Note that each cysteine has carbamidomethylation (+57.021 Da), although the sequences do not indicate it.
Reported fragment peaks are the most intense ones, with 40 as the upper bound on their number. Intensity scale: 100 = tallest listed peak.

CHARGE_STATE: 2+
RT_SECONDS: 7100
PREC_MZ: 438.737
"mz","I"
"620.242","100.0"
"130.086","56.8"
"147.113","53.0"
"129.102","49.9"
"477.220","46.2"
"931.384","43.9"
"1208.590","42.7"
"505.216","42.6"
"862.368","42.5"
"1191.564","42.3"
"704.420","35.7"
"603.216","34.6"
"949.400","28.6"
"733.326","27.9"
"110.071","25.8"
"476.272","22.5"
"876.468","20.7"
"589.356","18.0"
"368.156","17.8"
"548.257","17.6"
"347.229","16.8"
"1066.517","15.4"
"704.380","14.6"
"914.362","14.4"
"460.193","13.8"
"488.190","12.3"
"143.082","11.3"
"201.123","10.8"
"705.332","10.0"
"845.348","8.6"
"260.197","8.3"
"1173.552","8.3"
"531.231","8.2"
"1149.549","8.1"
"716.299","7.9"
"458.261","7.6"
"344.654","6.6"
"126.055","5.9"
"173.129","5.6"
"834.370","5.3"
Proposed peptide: TLDADTLK
Probability correct: 0.60
Other contenders: ELSASEIK [0.30]
Identified fragments (top candidate):
| m/z | ion |
|---|---|
| 130.086 | y1-NH3 |
| 147.113 | y1 |
| 129.102 | y1-H2O |
| 476.272 | y4 |
| 876.468 | precursor |
| 260.197 | y2 |
| 458.261 | y4-H2O |

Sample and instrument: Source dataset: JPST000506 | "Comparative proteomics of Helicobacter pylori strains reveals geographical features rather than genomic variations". The sample: organism: Helicobacter pylori. Enzyme used for proteolysis: trypsin.